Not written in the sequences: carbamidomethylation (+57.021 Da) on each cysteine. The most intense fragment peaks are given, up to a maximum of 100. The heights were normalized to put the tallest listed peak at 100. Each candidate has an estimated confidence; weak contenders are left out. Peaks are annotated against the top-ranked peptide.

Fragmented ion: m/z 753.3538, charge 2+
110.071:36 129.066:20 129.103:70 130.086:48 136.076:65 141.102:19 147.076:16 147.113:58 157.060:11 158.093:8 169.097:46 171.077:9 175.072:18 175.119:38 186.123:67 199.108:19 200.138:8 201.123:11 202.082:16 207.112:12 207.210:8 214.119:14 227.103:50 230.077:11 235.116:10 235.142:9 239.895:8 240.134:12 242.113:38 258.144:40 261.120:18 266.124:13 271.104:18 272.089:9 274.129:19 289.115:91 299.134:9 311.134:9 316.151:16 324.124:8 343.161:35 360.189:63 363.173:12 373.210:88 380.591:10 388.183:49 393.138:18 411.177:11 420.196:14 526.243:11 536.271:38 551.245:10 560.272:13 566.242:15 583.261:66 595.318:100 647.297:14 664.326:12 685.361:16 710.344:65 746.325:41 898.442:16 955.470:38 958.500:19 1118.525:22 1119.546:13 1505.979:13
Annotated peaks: 110.071 (imm H); 129.103 (y1-H2O); 130.086 (y1-NH3); 136.076 (imm Y); 147.076 (a2); 147.113 (y1); 157.060 (b2-H2O); 175.072 (b2); 258.144 (y2-H2O); 261.120 (a3); 271.104 (b3-H2O); 272.089 (b3-NH3); 289.115 (b3); 360.189 (a4); 373.210 (y3); 388.183 (b4); 420.196 (int GPHQ); 526.243 (int PHQY); 536.271 (y4); 551.245 (b5); 647.297 (y5-NH3); 664.326 (y5); 898.442 (y7); 955.470 (y8); 1118.525 (y9)
Best candidate: SSNVYGPHQYPEK
Conf.: 0.99
Molecular formula: C67H96N18O22 | Precursor mass error: -1.1 ppm | Matched intensity: 48% | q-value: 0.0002 | Protein: dTDP-D-glucose 4,6-dehydratase (TGDS, O95455) | Protein positions: 193-205 | Organism: Homo sapiens | Neutral mass: 1504.693 Da | Residues whose order the peaks leave open: P7-H8, P11-E12

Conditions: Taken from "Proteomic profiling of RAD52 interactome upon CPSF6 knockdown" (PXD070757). The sample is from Homo sapiens. The study maps proteins that co-purify with FLAG-tagged RAD52 in HEK293T cells and asks how the interactome changes when CPSF6 is depleted by shRNA. RAD52-FLAG pulldowns from CPSF6-knockdown and control-shRNA cells are compared, with an empty-vector FLAG pulldown as background control. Sample conditions: strain: HEK293T; material: cells; genotype: control shRNA; extract: anti-FLAG immunoprecipitation. The proteins were cleaved with trypsin. Fragmentation was carried out by HCD, with Q Exactive as the instrument.